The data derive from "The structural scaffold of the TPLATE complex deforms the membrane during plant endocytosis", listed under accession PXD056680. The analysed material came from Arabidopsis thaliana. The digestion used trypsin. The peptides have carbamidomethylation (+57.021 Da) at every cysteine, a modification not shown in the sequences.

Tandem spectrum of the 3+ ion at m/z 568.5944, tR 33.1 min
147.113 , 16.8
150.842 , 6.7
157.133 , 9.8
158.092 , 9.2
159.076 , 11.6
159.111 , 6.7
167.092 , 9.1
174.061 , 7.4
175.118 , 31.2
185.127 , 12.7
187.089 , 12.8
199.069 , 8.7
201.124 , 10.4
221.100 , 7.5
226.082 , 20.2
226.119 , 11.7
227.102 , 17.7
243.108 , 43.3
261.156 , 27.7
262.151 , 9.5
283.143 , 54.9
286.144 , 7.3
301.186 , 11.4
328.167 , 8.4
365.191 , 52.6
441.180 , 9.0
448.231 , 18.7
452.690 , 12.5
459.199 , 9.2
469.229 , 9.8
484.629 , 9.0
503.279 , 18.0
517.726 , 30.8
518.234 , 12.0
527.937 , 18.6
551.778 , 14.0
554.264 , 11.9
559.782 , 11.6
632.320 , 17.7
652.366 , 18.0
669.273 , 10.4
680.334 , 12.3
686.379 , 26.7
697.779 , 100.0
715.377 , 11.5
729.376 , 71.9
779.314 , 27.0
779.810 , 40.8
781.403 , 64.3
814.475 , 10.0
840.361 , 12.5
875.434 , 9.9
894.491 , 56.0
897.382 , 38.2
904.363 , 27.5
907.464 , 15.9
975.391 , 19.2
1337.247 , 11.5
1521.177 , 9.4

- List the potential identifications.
  SFHSICGDAPEIENK
ID confidence: very strong, 99%
Alternatives: n/a

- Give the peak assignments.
  y1 147.11, y2 261.16, y4 503.28, y5 632.32, y6 729.38, y6²⁺ 365.19, b4 459.20, b8 904.36, b8²⁺ 452.69, b9 975.39, y3-NH3²⁺ 187.09, b4-H2O 441.18, b4-H2O²⁺ 221.10, b5-H2O 554.26, internal PEIE 469.23

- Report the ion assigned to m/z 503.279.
  What appears at m/z 503.279 is y4, namely the last 4 residues (IENK), charge 1+.

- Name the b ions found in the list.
  b4, b8 and b9.

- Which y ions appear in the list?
  y1, y2, y4, y5 and y6.

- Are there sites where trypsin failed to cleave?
  No, none.